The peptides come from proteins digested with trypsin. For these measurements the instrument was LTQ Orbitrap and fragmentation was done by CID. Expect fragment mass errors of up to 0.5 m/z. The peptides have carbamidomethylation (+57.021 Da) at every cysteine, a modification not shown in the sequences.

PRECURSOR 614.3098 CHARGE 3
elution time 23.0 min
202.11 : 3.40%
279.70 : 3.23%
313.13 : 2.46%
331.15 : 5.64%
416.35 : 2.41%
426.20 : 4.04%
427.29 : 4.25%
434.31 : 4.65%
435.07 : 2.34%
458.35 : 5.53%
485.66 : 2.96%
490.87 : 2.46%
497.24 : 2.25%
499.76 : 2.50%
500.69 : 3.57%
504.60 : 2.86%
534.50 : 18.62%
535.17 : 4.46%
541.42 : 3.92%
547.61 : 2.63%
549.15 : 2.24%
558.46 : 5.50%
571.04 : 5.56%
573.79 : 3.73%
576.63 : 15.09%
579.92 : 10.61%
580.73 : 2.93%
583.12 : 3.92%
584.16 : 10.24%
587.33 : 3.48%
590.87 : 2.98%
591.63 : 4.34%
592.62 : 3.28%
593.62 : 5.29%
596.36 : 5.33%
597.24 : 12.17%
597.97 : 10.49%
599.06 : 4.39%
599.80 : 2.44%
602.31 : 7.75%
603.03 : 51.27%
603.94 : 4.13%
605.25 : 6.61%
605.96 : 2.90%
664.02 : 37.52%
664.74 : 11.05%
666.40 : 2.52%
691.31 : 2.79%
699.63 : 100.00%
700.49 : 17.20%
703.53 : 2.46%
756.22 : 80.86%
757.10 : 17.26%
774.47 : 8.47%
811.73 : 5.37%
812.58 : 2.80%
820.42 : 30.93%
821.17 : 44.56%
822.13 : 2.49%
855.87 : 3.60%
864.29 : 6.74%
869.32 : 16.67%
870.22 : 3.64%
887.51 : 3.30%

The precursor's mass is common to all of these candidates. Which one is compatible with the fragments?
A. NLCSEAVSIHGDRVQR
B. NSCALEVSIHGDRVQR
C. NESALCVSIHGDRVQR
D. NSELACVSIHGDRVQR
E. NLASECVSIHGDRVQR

D, which is NSELACVSIHGDRVQR. For the b and y ions, the match counts are 10 for A, 10 for B, 12 for C, 14 for D and 10 for E.

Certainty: very strong
Fragment annotation:
558.46 y4
490.87 y8^2+
534.50 y9^2+
584.16 y10^2+
664.02 y11^2+
699.63 y12^2+
756.22 y13^2+
820.42 y14^2+
202.11 b2
331.15 b3
774.47 b7
576.63 y15^3+ or b11-NH3^2+